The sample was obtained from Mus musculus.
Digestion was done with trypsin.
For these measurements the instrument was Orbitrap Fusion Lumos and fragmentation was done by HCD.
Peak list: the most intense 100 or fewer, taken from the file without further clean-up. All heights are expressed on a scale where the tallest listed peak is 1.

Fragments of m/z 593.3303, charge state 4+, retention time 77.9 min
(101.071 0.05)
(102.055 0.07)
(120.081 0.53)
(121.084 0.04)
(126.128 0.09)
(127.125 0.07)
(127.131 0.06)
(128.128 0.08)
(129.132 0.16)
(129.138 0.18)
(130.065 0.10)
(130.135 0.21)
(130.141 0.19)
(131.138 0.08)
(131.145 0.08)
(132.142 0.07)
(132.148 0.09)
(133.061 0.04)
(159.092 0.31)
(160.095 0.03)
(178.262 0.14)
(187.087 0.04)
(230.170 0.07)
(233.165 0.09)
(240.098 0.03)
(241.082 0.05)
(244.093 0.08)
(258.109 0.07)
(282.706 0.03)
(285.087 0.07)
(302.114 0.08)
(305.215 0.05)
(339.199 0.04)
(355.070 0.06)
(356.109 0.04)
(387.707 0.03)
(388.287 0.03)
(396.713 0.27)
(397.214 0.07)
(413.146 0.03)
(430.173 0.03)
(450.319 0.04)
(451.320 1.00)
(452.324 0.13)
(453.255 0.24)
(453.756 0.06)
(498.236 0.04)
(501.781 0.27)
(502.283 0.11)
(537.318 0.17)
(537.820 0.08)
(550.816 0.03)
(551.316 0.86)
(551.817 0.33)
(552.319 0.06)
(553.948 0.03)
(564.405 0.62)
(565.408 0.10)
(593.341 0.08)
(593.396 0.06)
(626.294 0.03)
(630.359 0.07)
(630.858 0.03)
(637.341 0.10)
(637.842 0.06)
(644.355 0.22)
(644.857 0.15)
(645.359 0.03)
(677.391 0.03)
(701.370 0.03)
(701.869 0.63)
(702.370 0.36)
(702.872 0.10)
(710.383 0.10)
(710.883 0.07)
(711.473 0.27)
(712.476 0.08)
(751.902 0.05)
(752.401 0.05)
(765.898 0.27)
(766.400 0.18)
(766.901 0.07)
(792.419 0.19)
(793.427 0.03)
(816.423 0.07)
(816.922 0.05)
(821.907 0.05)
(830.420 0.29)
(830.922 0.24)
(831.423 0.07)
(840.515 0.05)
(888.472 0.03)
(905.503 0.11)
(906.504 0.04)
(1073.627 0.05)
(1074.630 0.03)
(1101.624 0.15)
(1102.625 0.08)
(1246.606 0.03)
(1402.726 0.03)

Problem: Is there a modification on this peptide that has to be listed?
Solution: Yes. The peptide carries the following: a TMTpro tag on the N-terminus and a TMTpro tag on K14.

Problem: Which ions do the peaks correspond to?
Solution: 451.320 y_1+ +K[TMTpro]; 564.405 y_2+ +L; 282.706 y_2++; 711.473 y_3+ +F; 840.515 y_4+ +E; 677.391 b_3+ +[TMTpro]-RTD; 339.199 b_3++; 792.419 b_4+ +D; 396.713 b_4++; 905.503 b_5+ +I; 453.255 b_5++; 501.781 b_6++ +P; 1101.624 b_7+ +V; 551.316 b_7++; 644.355 b_8++ +W; 1402.726 b_9+ +D; 701.869 b_9++; 765.898 b_10++ +Q; 830.420 b_11++ +E; 387.707 b_4-H2O++; 888.472 b_5-NH3+; 821.907 b_11-NH3++; 1073.627 a_7+; 240.098 internal-QE-H2O; 244.093 internal-DQ; 258.109 internal-QE; 302.114 internal-WD; 430.173 internal-WDQ; 498.236 internal-PVWD; 626.294 internal-PVWDQ; 101.071 immonium Q; 102.055 immonium E; 120.081 immonium F; 159.092 immonium W; 305.215 whole tag; 126.128 reporter ion; 127.125 reporter ion; 127.131 reporter ion; 128.128 reporter ion; 129.132 reporter ion; 129.138 reporter ion; 130.135 reporter ion; 130.141 reporter ion; 131.138 reporter ion; 131.145 reporter ion; 132.142 reporter ion; 132.148 reporter ion; 121.084 immonium F isotope; 160.095 immonium W isotope; 397.214 b_4++ isotope; 452.324 y_1+ isotope; 453.756 b_5++ isotope; 502.283 b_6++ isotope; 551.817 b_7++ isotope; 552.319 b_7++ 2nd isotope; 565.408 y_2+ isotope; 644.857 b_8++ isotope; 645.359 b_8++ 2nd isotope; 702.370 b_9++ isotope; 702.872 b_9++ 2nd isotope; 712.476 y_3+ isotope; 766.400 b_10++ isotope; 766.901 b_10++ 2nd isotope; 793.427 b_4+ isotope; 830.922 b_11++ isotope; 831.423 b_11++ 2nd isotope; 906.504 b_5+ isotope; 1074.630 a_7+ isotope; 1102.625 b_7+ isotope

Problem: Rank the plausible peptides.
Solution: [TMTpro]-RTDDIPVWDQEFLK[TMTpro]
Confidence in the match: 99%

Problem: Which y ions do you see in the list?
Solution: y1, y2, y3 and y4.

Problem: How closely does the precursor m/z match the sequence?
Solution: A theoretical m/z of 593.3292 puts the error at +1.9 ppm.

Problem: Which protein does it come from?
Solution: S-phase kinase-associated protein 1 (Skp1, Q9WTX5), residues 81 to 94.